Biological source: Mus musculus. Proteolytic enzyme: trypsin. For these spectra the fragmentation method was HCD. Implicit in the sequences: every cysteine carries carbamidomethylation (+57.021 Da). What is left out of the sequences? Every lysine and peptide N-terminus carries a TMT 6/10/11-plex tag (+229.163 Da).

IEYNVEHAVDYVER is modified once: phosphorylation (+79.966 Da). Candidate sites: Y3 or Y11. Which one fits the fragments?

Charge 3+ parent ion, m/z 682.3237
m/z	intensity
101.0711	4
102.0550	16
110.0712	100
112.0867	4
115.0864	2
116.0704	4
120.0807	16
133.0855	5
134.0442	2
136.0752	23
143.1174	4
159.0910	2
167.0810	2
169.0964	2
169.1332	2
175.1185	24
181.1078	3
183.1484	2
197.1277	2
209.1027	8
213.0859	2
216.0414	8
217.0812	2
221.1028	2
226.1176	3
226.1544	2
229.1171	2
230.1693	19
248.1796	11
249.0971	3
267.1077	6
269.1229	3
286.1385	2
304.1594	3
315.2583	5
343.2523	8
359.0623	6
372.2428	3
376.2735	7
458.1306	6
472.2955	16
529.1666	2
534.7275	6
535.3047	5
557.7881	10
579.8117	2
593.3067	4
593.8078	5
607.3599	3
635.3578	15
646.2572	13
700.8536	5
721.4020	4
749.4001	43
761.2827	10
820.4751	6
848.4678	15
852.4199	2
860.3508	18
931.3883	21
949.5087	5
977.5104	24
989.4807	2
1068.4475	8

Judged by b(4) at 749.4001, y(7) at 931.3883 and b(6) at 977.5104, the fit is to Y11 and not to Y3. Modification site Y11, peptide IEYNVEHAVDY[Phospho]VER.

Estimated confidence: 0.99
Annotated peaks: 110.0712 is imm(H) | 749.4001 is b(4) | 175.1185 is y(1) | 977.5104 is b(6) | 136.0752 is imm(Y) | 931.3883 is y(7) | 230.1693 is intact tag | 860.3508 is y(6) | 472.2955 is b(2) | 102.0550 is imm(E) | 848.4678 is b(5) | 635.3578 is b(3) | 646.2572 is y(4) | 557.7881 is b(7) 2+ | 761.2827 is y(5) | 343.2523 is b(1) | 209.1027 is int HA | 216.0414 is imm(Y(ph)) | 1068.4475 is y(8) | 534.7275 is y(8) 2+ | 820.4751 is a(5) | 458.1306 is int VDY[Phospho] | 267.1077 is int EH | 359.0623 is int DY[Phospho] | 315.2583 is a(1) | 593.8078 is b(8) 2+ isotope | 721.4020 is a(4) | 112.0867 is imm(R-NH3) | 593.3067 is b(8) 2+ | 181.1078 is int HA-CO | 607.3599 is a(3) | 249.0971 is int EH-H2O | 304.1594 is y(2) | 286.1385 is int AVD | 229.1171 is int VE | 529.1666 is int AVDY[Phospho]